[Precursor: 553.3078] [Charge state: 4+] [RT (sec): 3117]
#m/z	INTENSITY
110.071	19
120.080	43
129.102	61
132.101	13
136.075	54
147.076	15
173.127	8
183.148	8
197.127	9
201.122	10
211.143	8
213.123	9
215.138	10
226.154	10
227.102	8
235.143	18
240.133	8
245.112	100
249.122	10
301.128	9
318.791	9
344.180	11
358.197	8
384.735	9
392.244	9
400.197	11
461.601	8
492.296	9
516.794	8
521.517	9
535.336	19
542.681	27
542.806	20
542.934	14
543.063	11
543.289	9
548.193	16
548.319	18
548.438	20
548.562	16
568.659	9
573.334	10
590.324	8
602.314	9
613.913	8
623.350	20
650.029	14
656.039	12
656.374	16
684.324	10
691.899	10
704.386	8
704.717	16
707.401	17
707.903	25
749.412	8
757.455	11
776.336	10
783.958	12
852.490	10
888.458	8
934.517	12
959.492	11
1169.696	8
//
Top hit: VYHHFISDGVRKSLKVVPE (prob. 0.90)
Modifications: none
Formula: C102H160N28O27
Theoretical neutral mass: 2209.2008 Da
Error: +0.6 ppm
Matched intensity: 39%
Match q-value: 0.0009
Organism: Homo sapiens
Precursor neutral mass: 2209.202 Da
Matched peaks:
- y2, 245.112
- y3, 344.180
- y13^2, 707.401
- y17^3, 650.029
- y18^3, 704.386
- b3, 400.197
- b5, 684.324
- b17^3, 656.039
- y2-H2O, 227.102
- a2, 235.143
- imm. H, 110.071
- imm. F, 120.080
- imm. Y, 136.075
- b17^3 M+1, 656.374
- y18^3 M+1, 704.717
- y13^2 M+1, 707.903

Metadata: Derived from Homo sapiens. Recorded for this sample: material: tumor tissue; clinical group: clear cell renal cell carcinoma; extract: HLA class II peptides (Tü39 and L243 immunoprecipitation). These peptides were analyzed without prior protease digestion. These are HCD spectra acquired on LTQ Orbitrap.